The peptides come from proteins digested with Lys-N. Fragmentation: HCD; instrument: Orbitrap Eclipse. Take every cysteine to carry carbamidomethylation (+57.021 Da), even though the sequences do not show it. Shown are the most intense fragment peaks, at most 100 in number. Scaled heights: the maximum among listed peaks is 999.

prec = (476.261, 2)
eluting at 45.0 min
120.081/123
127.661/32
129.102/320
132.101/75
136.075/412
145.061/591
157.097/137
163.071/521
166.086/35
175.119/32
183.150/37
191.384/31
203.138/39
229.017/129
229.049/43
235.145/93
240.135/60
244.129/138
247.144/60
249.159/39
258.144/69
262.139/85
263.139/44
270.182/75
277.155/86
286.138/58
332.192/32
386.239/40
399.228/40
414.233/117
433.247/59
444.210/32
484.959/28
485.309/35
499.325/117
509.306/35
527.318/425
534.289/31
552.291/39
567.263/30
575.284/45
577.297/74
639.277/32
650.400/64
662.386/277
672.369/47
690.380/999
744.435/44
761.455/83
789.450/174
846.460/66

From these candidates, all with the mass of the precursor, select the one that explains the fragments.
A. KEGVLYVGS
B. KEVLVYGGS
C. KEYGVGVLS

The peptide is KEGVLYVGS (A). Matches among the b and y ions: 7 for A, 4 for B and 3 for C.

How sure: 99%
Assignments:
- 690.380: b6
- 145.061: y2-18
- 163.071: y2
- 527.318: b5
- 136.075: immonium Y
- 129.102: int GV-28
- 662.386: a6
- 789.450: b7
- 244.129: y3-18
- 157.097: int GV
- 414.233: b4
- 499.325: a5
- 235.145: int YV-28
- 277.155: int LY
- 262.139: y3
- 761.455: a7
- 270.182: int GVL
- 258.144: b2
- 240.135: b2-18
- 433.247: int GVLY
- 286.138: int EGV
- 672.369: b6-18
- 263.139: int YV
- 386.239: a4
- 249.159: int LY-28
- 509.306: b5-18